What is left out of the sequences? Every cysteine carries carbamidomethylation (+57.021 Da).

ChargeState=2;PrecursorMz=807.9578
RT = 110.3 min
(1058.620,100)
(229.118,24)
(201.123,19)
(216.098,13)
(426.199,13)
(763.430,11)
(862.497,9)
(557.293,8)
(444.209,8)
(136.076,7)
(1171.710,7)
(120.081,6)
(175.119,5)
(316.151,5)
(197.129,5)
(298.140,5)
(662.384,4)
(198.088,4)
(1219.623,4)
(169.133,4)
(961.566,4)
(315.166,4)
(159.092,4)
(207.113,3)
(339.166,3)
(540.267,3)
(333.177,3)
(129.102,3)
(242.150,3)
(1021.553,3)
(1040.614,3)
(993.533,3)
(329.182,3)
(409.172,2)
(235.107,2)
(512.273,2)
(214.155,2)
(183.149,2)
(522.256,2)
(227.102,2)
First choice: DLSQLPVVTSSTIVR (confidence 99%)
Elemental formula: C70H123N19O24 | Calculated mass: 1613.8988 Da | Share of listed intensity explained: 82% | Cleavages seen: 9 of 14 | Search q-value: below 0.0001
Fragment ions: 169.133 (int(PV-CO)) | 175.119 (y1) | 197.129 (int(PV)) | 198.088 (int(SQ-H2O)) | 201.123 (a2) | 214.155 (int(QL-CO)) | 216.098 (int(SQ)) | 229.118 (b2) | 242.150 (int(QL)) | 298.140 (b3-H2O) | 316.151 (b3) | 329.182 (int(LSQ)) | 426.199 (b4-H2O) | 444.209 (b4) | 540.267 (b5-NH3) | 557.293 (b5) | 662.384 (y6) | 763.430 (y7) | 862.497 (y8) | 961.566 (y9) | 1040.614 (y10-H2O) | 1058.620 (y10) | 1171.710 (y11)

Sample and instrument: The sample originates from Dicentrarchus labrax. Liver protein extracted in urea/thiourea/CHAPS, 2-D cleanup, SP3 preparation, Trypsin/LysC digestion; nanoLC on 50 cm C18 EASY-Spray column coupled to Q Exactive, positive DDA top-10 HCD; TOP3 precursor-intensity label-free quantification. The sample: material: liver; time: 85 days of feeding. Cleaved with trypsin. Analysis was carried out on Q Exactive.